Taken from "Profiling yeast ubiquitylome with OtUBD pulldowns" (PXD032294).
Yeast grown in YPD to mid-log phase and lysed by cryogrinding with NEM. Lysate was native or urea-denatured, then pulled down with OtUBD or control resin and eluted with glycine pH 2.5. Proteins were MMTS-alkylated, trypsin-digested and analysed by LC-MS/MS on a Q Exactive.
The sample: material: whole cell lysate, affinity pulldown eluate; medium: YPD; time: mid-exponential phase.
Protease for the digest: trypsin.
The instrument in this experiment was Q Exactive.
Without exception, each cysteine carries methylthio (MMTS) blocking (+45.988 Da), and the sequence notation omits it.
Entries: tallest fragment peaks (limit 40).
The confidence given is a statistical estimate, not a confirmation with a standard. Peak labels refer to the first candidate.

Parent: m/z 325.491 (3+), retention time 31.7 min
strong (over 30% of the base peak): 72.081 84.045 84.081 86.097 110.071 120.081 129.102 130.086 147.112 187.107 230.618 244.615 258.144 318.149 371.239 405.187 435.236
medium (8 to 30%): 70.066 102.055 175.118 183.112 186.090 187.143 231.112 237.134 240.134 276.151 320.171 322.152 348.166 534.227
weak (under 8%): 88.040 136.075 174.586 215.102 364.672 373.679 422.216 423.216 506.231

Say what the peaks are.
immonium V	72.081
immonium E-H2O	84.045
immonium K-NH3	84.081
a1	102.055
immonium H	110.071
immonium F	120.081
y1-H2O	129.102
y1-NH3	130.086
y1	147.112
b3-H2O²⁺	174.586
y2-H2O	258.144
y2	276.151
b3-H2O	348.166
y6-H2O²⁺	364.672
y6²⁺	373.679
b4-H2O	405.187
y3	423.216
b5-H2O	534.227

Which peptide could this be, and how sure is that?
EVHGEFEK
Match confidence: firm

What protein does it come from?
V-type proton ATPase catalytic subunit A (VMA1, P17255), residues 1050 to 1057.

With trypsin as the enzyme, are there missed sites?
No missed cleavages.

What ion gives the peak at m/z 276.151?
Ion: y2. m/z: 276.151. Corresponds to the last 2 residues (EK), charge 1+.

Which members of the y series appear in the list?
y1, y2, y3 and y6.